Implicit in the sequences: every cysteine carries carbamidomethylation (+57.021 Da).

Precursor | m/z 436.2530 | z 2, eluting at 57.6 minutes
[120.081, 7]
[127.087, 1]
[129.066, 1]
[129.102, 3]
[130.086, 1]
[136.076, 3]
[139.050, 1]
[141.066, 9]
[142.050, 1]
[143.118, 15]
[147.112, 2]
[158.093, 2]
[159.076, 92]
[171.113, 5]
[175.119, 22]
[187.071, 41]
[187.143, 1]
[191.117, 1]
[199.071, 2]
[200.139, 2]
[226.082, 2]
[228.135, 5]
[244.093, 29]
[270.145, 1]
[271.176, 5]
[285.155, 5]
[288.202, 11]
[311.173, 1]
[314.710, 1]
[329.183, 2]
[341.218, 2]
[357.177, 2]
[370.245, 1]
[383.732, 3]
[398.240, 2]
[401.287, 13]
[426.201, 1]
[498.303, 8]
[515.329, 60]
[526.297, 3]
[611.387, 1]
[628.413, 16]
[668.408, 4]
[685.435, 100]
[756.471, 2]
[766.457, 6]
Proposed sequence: DAGLNLLR, high
Mods: none
Mass error: -1.0 ppm
Backbone bonds with an ion: 7 of 7
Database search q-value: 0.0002
Precursor neutral mass: 870.491 Da
Labelled peaks:
[120.081, 7] = none
[127.087, 1] = none
[129.066, 1] = AG internal
[129.102, 3] = none
[130.086, 1] = none
[136.076, 3] = none
[139.050, 1] = none
[141.066, 9] = none
[142.050, 1] = none
[143.118, 15] = GL-CO internal
[147.112, 2] = none
[158.093, 2] = y1-NH3
[159.076, 92] = a2
[171.113, 5] = GL internal
[175.119, 22] = y1
[187.071, 41] = b2
[187.143, 1] = none
[191.117, 1] = none
[199.071, 2] = none
[200.139, 2] = LN-CO internal
[226.082, 2] = b3-H2O
[228.135, 5] = LN internal
[244.093, 29] = b3
[270.145, 1] = none
[271.176, 5] = y2-NH3
[285.155, 5] = GLN internal
[288.202, 11] = y2
[311.173, 1] = none
[314.710, 1] = y5++
[329.183, 2] = a4
[341.218, 2] = LNL internal
[357.177, 2] = b4
[370.245, 1] = none
[383.732, 3] = none
[398.240, 2] = GLNL internal
[401.287, 13] = y3
[426.201, 1] = none
[498.303, 8] = y4-NH3
[515.329, 60] = y4
[526.297, 3] = none
[611.387, 1] = y5-NH3
[628.413, 16] = y5
[668.408, 4] = y6-NH3
[685.435, 100] = y6
[756.471, 2] = y7
[766.457, 6] = none

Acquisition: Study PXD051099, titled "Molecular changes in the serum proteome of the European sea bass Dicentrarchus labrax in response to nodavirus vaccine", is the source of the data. Biological source: Dicentrarchus labrax. Experimental condition: material: blood serum. The enzyme used for digestion was trypsin. What were the spectra measured on? Orbitrap Exploris 480.